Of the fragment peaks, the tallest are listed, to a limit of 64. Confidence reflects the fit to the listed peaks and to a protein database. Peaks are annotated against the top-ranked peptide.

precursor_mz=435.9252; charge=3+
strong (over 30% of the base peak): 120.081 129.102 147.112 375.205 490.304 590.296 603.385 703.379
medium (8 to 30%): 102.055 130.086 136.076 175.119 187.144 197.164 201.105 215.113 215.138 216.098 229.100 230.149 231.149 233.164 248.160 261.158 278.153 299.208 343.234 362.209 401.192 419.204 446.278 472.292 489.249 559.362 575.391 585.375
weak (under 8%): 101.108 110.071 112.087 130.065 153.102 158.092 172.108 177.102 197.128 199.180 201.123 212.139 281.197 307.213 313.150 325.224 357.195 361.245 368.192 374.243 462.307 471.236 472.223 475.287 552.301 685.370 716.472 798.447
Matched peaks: 147.11 -> y1 +K | 278.15 -> y2 +M | 375.21 -> y3 +P | 489.25 -> y4 +N | 590.30 -> y5 +T | 703.38 -> y6 +L | 230.15 -> b2 +KT | 343.23 -> b3 +I | 490.30 -> b4 +F | 603.39 -> b5 +L | 716.47 -> b6 +L | 129.10 -> y1-H2O | 130.09 -> y1-NH3 | 357.20 -> y3-H2O | 471.24 -> y4-H2O | 472.22 -> y4-NH3 | 685.37 -> y6-H2O | 798.45 -> y7-H2O | 212.14 -> b2-H2O | 325.22 -> b3-H2O | 472.29 -> b4-H2O | 585.38 -> b5-H2O | 101.11 -> a1 | 462.31 -> a4 | 575.39 -> a5 | 187.14 -> internal-TI-CO | 197.13 -> internal-TI-H2O | 201.11 -> internal-PM-CO | 215.14 -> internal-TI | 216.10 -> internal-TN | 229.10 -> internal-PM | 233.16 -> internal-IF-CO | 261.16 -> internal-IF | 313.15 -> internal-TNP | 362.21 -> internal-TIF | 374.24 -> internal-IFL | 475.29 -> internal-TIFL | 120.08 -> immonium F
Shortlist: {"KTIFLLTNPMK": "99%"}
PTMs: none | Calculated monoisotopic mass: 1304.7526 Da | Error: +0.9 ppm | Intensity explained: 77% | Source protein: Leucine-rich repeat-containing protein 74A (LRRC74A, Q0VAA2) | Position in protein: 404-414 | Species: Homo sapiens | Stretches of unproven order: K1-T2

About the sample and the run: The analysed material came from Homo sapiens. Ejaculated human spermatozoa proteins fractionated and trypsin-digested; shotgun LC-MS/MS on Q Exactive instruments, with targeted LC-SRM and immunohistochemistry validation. Conditions of this sample: material: ejaculated spermatozoa. Proteolysis was carried out with trypsin. Acquired with HCD fragmentation.